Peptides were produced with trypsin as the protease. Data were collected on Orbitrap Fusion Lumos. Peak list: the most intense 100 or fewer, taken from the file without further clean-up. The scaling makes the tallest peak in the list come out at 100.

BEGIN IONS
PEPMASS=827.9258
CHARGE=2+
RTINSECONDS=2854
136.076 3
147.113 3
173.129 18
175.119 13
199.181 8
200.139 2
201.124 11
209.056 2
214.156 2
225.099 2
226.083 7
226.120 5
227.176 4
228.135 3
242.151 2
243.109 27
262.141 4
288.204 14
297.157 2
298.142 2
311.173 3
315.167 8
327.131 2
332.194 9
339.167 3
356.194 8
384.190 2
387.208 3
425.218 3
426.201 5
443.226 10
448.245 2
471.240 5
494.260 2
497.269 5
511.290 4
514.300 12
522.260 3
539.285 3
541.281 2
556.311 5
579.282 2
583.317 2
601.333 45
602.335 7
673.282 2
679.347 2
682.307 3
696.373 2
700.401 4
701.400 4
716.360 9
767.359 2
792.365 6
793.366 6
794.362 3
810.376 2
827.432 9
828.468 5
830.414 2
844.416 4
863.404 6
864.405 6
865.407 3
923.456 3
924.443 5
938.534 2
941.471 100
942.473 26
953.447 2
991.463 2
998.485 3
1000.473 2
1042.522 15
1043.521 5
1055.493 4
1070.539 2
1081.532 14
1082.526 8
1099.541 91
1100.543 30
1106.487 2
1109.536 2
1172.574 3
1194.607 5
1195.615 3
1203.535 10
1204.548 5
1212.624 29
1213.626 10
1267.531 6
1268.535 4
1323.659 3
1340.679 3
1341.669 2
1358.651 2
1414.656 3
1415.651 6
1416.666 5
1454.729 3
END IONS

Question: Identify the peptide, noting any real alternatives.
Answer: SLNQLGTPQDSPELR
Confidence in the match: 99%
Also possible: none in contention

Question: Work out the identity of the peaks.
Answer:
  173.129 a2
  175.119 y1
  200.139 LN-CO internal
  201.124 b2
  214.156 QL-CO internal
  226.120 PQ internal
  228.135 LN internal
  242.151 QL internal
  243.109 NQ internal
  288.204 y2
  297.157 b3-H2O
  298.142 b3-NH3
  315.167 b3
  356.194 LNQ internal
  384.190 GTPQ internal
  425.218 b4-H2O
  426.201 b4-NH3
  443.226 b4
  471.240 y8^2
  497.269 y4-NH3
  514.300 y4
  539.285 b5-NH3
  556.311 b5
  583.317 y5-H2O
  601.333 y5
  602.335 y5 M+1
  696.373 b7-H2O
  716.360 y6
  844.416 y7
  923.456 y8-H2O
  924.443 y8-NH3
  941.471 y8
  942.473 y8 M+1
  1042.522 y9
  1043.521 y9 M+1
  1081.532 y10-H2O
  1082.526 y10-H2O M+1
  1099.541 y10
  1100.543 y10 M+1
  1194.607 y11-H2O
  1195.615 y11-H2O M+1
  1212.624 y11
  1213.626 y11 M+1
  1323.659 y12-NH3
  1340.679 y12
  1454.729 y13